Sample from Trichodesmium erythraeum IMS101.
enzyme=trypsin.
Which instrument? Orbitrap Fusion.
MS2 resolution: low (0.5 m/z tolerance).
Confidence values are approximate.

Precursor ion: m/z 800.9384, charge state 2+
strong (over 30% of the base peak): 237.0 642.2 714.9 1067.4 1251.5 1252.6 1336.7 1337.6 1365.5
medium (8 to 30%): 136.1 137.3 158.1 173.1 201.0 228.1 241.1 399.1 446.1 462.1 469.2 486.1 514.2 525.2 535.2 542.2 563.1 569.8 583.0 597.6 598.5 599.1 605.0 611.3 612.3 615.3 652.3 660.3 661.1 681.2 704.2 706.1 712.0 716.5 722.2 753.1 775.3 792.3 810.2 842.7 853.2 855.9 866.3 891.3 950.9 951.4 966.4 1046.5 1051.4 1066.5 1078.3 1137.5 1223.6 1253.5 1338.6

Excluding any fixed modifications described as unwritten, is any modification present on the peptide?
No, none to report.

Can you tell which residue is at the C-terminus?
A, alanine.

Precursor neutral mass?
That works out to 1599.862 Da: (m/z − 1.00728) × 2.

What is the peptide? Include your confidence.
SLGEVRPVIDAGGLFA 0.99

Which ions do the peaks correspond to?
b13 1251.5 | a14 1336.7 | y2 237.0 | b6 642.2 | b2 201.0 | a2 173.1 | b10 1066.5 | b9 951.4 | b11 1137.5 | b5 486.1 | y6 535.2 | y5-H2O 446.1 | a13 1223.6